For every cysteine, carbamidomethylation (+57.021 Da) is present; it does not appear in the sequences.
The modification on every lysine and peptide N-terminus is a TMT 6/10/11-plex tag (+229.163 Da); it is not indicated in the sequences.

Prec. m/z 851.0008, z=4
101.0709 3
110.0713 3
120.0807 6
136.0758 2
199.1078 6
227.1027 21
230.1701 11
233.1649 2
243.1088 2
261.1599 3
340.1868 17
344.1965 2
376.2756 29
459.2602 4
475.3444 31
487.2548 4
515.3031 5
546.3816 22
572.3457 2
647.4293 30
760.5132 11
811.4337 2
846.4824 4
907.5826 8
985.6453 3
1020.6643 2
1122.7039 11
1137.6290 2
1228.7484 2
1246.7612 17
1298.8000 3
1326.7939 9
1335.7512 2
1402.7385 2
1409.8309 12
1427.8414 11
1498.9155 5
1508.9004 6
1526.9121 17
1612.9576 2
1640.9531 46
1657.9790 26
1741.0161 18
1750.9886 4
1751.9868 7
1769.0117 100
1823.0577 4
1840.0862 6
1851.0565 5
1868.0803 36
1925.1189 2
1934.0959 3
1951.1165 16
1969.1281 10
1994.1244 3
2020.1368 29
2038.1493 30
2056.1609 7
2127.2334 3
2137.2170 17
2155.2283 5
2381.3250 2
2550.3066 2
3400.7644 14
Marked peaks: y1 = 376.2756 | y2 = 475.3444 | y3 = 546.3816 | y4 = 647.4293 | y5 = 760.5132 | y6 = 907.5826 | y7 = 1020.6643 | y9 = 1246.7612 | b3 = 515.3031 | b5 = 985.6453 | b6 = 1122.7039 | b8 = 1326.7939 | b9 = 1427.8414 | b10 = 1526.9121 | b11 = 1640.9531 | b12 = 1769.0117 | b13 = 1868.0803 | b14 = 1969.1281 | b15 = 2056.1609 | b16 = 2155.2283 | b18 = 2381.3250 | y9-H2O = 1228.7484 | b9-H2O = 1409.8309 | b10-H2O = 1508.9004 | b12-H2O = 1750.9886 | b12-NH3 = 1751.9868 | b13-NH3 = 1851.0565 | b14-H2O = 1951.1165 | b15-H2O = 2038.1493 | b16-H2O = 2137.2170 | a8 = 1298.8000 | a10 = 1498.9155 | a11 = 1612.9576 | a12 = 1741.0161 | a13 = 1840.0862 | a16 = 2127.2334 | internal-PE-CO = 199.1078 | internal-PE = 227.1027 | internal-LF-CO = 233.1649 | internal-NQ = 243.1088 | internal-LF = 261.1599 | internal-PEL = 340.1868 | internal-PELF = 487.2548 | immonium Q = 101.0709 | immonium H = 110.0713 | immonium F = 120.0807 | cleaved tag = 230.1701
Call: LGDKIHGFTVNQVTSVPELFLTAVK
Reliability: near certain
Other contenders: none found
Mods: only the fixed ones
Theoretical neutral mass: 3399.9738 Da
Precursor error: +0.1 ppm
Share of listed intensity explained: 86%
Protein: Presequence protease, mitochondrial (PITRM1, Q5JRX3)
Position in protein: 42-66
Organism: Homo sapiens
Order taken from the database: L1-D3, K4-I5, G7-F8, P17-E18

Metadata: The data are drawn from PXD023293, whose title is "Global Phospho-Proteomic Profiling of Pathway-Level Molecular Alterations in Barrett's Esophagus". Sample from Homo sapiens. Conditions of this sample: material: esophageal biopsy; multiplexed: Barrett's esophagus, paired adjacent normal and non-Barrett's control biopsies. Protease: trypsin. Source instrument: Q Exactive HF-X. Multiply charged fragments may be listed at their singly charged m/z, since the data were charge-deconvoluted.